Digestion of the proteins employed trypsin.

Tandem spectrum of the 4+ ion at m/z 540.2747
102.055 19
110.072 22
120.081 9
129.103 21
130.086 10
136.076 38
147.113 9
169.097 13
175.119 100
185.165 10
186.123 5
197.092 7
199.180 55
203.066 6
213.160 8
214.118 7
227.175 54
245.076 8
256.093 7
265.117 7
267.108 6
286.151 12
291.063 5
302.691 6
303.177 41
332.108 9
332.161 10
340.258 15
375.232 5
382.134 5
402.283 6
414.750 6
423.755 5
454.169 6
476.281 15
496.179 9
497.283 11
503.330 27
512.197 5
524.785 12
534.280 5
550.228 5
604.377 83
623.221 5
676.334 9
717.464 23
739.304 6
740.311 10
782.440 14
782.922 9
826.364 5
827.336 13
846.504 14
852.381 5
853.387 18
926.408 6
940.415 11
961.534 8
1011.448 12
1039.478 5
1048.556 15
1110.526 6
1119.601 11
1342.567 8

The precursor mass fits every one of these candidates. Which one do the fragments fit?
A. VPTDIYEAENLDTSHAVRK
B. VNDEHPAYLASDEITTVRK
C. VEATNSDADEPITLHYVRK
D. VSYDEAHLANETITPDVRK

Option B. Matched ions (b and y): 2 for A, 16 for B, 2 for C and 4 for D.

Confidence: near certain
Labelled peaks:
102.055	imm E
110.072	imm H
129.103	y1-H2O
130.086	y1-NH3
136.076	imm Y
147.113	y1
186.123	a2
197.092	b2-NH3
214.118	b2
302.691	y5++
332.108	SDE internal
332.161	PAY internal
382.134	DEH internal
402.283	y3
414.750	y7-H2O++
423.755	y7++
496.179	NDEH internal
503.330	y4
524.785	y9++
604.377	y5
717.464	y6
846.504	y7
926.408	b8
961.534	y8
1039.478	b9
1048.556	y9
1110.526	b10
1119.601	y10